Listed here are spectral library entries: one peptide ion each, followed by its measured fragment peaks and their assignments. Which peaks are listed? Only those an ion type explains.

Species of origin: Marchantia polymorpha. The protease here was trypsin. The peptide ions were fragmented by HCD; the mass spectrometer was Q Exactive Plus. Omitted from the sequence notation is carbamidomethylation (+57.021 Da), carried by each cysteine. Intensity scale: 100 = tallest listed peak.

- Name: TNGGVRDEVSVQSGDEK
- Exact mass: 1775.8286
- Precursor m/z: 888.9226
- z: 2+
m=129.102 i=32 <y1-18>
m=130.087 i=11 <y1-17>
m=147.113 i=32 <y1>
m=258.145 i=54 <y2-18>
m=276.155 i=100 <y2>
m=448.206 i=34 <y4>
m=535.236 i=56 <y5>
m=646.275 i=19 <y6-17>
m=663.296 i=40 <y6>
m=700.341 i=22 <b7>
m=751.354 i=16 <b15^2>
m=781.388 i=19 <y15^2>
m=829.384 i=23 <b8>
m=849.391 i=17 <y8>
m=879.922 i=84 <parent-18^2>
m=880.411 i=82 <parent-17^2>
m=928.452 i=36 <b9>
m=1015.482 i=20 <b10>
m=1086.561 i=19 <a11>
m=1114.553 i=44 <b11>
m=1192.526 i=15 <y11>
m=1242.604 i=53 <b12>
m=1501.689 i=82 <b15>
Assignment confidence: 99%

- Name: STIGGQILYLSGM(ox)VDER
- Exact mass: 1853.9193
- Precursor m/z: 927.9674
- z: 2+
m=101.071 i=11 <imm Q>
m=136.075 i=21 <imm Y>
m=171.112 i=11 <int(IG)>
m=175.118 i=25 <y1>
m=189.086 i=11 <b2>
m=197.128 i=10 <int(TI-18)>
m=215.139 i=8 <int(TI)>
m=243.108 i=15 <int(GGQ)>
m=249.159 i=10 <int(LY-28)>
m=277.153 i=13 <int(LY)>
m=284.160 i=22 <b3-18>
m=304.161 i=41 <y2>
m=356.192 i=30 <int(IGGQ)>
m=359.191 i=7 <b4>
m=398.202 i=8 <b5-18>
m=419.188 i=11 <y3>
m=526.261 i=22 <b6-18>
m=544.270 i=18 <b6>
m=639.349 i=19 <b7-18>
m=658.309 i=12 <y6-64>
m=722.310 i=33 <y6>
m=752.429 i=8 <b8-18>
m=809.343 i=68 <y7>
m=858.426 i=19 <y8-64>
m=915.494 i=7 <b9-18>
m=922.428 i=63 <y8>
m=1021.492 i=39 <y9-64>
m=1085.489 i=88 <y9>
m=1134.576 i=41 <y10-64>
m=1198.574 i=100 <y10>
m=1311.660 i=35 <y11>
m=1496.724 i=10 <y13>
m=1553.756 i=18 <y14>
Assignment confidence: 99%

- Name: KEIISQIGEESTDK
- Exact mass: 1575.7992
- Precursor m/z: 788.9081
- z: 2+
m=101.107 i=10 <a1>
m=129.102 i=92 <y1-18>
m=130.086 i=11 <y1-17>
m=147.113 i=32 <y1>
m=187.071 i=12 <int(GE)>
m=240.134 i=45 <b2-18>
m=241.118 i=11 <b2-17>
m=258.145 i=20 <b2>
m=262.138 i=12 <y2>
m=343.235 i=9 <a3>
m=353.216 i=15 <b3-18>
m=371.229 i=36 <b3>
m=450.217 i=27 <y4>
m=456.317 i=19 <a4>
m=484.313 i=32 <b4>
m=561.255 i=10 <y5-18>
m=579.265 i=15 <y5>
m=699.409 i=19 <b6>
m=765.322 i=58 <y7>
m=779.888 i=17 <parent-18^2>
m=780.394 i=30 <parent-17^2>
m=878.401 i=33 <y8>
m=989.448 i=14 <y9-17>
m=1006.462 i=14 <y9>
m=1093.496 i=100 <y10>
m=1206.580 i=59 <y11>
m=1319.673 i=49 <y12>
m=1448.700 i=25 <y13>
Assignment confidence: 99%

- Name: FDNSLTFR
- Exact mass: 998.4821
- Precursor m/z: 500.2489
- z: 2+
m=120.081 i=100 <imm F>
m=175.119 i=21 <y1>
m=183.112 i=3 <int(SL-18)>
m=201.123 i=4 <int(SL)>
m=235.107 i=21 <a2>
m=263.102 i=18 <b2>
m=322.186 i=4 <y2>
m=423.235 i=16 <y3>
m=536.319 i=14 <y4>
m=623.356 i=16 <y5>
m=720.371 i=10 <y6-17>
m=737.393 i=37 <y6>
m=835.394 i=11 <y7-17>
m=852.418 i=32 <y7>
Assignment confidence: 99%